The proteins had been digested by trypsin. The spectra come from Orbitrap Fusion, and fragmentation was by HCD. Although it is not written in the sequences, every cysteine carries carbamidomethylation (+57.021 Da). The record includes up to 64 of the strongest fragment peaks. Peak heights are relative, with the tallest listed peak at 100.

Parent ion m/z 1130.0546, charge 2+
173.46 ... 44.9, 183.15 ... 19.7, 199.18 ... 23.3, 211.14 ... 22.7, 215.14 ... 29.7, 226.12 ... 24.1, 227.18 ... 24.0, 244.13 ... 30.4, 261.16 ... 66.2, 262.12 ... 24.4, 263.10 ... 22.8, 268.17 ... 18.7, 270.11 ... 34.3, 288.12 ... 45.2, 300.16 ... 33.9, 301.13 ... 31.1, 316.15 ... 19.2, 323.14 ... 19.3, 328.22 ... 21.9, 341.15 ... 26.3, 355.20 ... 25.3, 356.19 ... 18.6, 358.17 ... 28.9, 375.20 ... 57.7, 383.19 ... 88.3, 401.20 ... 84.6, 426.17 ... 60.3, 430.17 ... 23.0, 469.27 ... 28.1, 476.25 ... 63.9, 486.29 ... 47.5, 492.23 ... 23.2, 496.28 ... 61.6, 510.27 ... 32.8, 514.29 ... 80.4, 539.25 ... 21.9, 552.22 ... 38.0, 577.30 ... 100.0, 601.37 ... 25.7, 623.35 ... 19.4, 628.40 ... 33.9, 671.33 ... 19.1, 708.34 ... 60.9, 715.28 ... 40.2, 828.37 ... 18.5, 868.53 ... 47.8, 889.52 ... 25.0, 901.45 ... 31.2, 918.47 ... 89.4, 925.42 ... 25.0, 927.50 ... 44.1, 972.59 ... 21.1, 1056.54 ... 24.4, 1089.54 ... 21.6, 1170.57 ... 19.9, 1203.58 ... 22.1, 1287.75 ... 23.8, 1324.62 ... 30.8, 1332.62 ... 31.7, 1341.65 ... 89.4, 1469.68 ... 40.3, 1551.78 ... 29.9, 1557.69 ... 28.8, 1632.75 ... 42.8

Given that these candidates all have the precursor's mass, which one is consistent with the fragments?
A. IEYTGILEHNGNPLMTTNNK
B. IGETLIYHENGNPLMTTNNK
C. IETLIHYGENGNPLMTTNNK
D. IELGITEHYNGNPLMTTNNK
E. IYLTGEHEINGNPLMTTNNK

Select B (IGETLIYHENGNPLMTTNNK). The b and y ion matches total 14 for A, 20 for B, 15 for C, 14 for D and 13 for E.

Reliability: 0.99
Annotation:
577.30  y5
1341.65  b12
918.47  y8
383.19  b4-H2O
401.20  b4
514.29  b5
261.16  y2
476.25  y4
496.28  b5-H2O
708.34  y6
375.20  y3
486.29  a5
288.12  int(GET)
927.50  b8
1632.75  y14
1469.68  y13
270.11  int(GET-H2O)
300.16  b3
1332.62  y12
901.45  y8-NH3
301.13  int(YH)
1324.62  b12-NH3
244.13  y2-NH3
1551.78  b14
215.14  int(TL)
358.17  y3-NH3
1056.54  b9
227.18  int(LI)
199.18  int(LI-CO)
430.17  int(YHE)
211.14  int(PL)
1203.58  y11
328.22  int(TLI)
1089.54  y10
1170.57  b10
183.15  int(PL-CO)
671.33  b12++